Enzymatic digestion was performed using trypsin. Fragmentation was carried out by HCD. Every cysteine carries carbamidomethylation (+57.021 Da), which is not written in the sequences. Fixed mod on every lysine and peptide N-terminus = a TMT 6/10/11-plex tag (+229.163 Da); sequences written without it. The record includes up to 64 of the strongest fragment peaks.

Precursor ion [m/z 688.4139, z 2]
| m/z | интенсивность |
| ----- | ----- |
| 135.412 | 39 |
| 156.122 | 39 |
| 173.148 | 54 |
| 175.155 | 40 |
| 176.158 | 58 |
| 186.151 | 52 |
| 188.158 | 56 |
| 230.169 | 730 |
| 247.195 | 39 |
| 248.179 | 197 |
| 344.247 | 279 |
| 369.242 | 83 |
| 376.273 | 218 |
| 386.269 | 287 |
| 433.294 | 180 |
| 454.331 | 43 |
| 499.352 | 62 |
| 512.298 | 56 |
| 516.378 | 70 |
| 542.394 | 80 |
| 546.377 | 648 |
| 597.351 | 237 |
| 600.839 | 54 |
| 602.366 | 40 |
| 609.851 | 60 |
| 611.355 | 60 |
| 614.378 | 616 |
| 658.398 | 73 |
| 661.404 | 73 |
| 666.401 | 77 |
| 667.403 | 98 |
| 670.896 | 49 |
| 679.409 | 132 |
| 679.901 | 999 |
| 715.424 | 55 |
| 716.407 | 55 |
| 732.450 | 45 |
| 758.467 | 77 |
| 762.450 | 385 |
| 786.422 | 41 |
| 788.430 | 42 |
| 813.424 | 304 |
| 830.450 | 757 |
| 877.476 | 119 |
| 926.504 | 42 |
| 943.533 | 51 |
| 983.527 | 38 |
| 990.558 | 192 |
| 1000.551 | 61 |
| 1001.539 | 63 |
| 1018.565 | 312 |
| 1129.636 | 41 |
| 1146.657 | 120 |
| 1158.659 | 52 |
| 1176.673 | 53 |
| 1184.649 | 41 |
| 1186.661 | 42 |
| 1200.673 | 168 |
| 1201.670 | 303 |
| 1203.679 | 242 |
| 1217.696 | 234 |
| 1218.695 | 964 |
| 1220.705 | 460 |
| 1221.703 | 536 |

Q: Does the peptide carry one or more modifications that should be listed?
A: Negative.

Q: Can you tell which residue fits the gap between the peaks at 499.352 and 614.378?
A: A difference of 115.026 is observed; it matches aspartate (D), residue mass 115.027.

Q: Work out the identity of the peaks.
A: prec-NH3^2 = 679.901, b5 = 830.450, tag ion = 230.169, y3 = 546.377, b3 = 614.378, y5 = 762.450, b5-NH3 = 813.424, b1 = 386.269, b3-NH3 = 597.351, y1 = 376.273, y7 = 990.558, y2 = 433.294, prec-H2O^2 = 679.409, y6 = 877.476, y4 = 661.404, b2 = 499.352, b7 = 1000.551, b4 = 715.424, b6 = 943.533, b6-NH3 = 926.504, b7-NH3 = 983.527

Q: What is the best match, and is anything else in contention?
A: RIDTDLGK (confident)

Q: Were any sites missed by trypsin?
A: Cleavage did not occur after R1; the total is 1.

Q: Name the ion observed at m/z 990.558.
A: Peak m/z 990.558 -> y7: the last 7 residues (IDTDLGK), charge 1+.